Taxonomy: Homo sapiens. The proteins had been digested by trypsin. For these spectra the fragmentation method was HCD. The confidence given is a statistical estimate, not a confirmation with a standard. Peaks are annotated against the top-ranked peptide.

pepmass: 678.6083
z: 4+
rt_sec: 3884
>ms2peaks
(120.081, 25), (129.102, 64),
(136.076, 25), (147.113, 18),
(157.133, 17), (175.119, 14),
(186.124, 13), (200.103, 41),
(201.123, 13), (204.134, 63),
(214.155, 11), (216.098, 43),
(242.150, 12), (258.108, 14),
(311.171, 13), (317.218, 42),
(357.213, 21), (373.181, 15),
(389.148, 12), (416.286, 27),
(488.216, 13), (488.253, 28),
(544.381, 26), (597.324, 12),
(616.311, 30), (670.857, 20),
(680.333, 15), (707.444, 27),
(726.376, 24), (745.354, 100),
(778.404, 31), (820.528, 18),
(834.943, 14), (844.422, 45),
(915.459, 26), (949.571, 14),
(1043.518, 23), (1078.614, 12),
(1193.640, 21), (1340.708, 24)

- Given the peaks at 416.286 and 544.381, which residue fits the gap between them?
  The gap amounts to 128.095; the matching residue is lysine (K) at residue mass 128.095.

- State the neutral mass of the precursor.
  Multiplying (m/z − 1.00728) by 4 gives a neutral mass of 2710.404 Da.

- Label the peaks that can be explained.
  745.354 → b(6)+
129.102 → y(1)-H2O+
204.134 → y(2)+
844.422 → b(7)+
216.098 → int SQ
317.218 → y(3)+
200.103 → int AQ
778.404 → y(13)++
616.311 → b(5)+
488.253 → b(4)+
707.444 → y(6)+
416.286 → y(4)+
544.381 → y(5)+
915.459 → b(8)+
136.076 → Imm-Y
120.081 → Imm-F
726.376 → y(12)-NH3++
1340.708 → y(11)+
1043.518 → b(9)+
1193.640 → y(10)+
357.213 → b(3)+
670.857 → y(11)++
147.113 → y(1)+
820.528 → y(7)+
373.181 → b(6)++
834.943 → y(14)++
949.571 → y(8)+
258.108 → int QE
186.124 → y(2)-H2O+
201.123 → int LS
488.216 → int EVMQ
1078.614 → y(9)+
242.150 → int QL
389.148 → int MQE
597.324 → y(10)++
214.155 → int QL-CO

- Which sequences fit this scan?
  KEVMQEVAQLSQFDEELYKVIGK [0.99]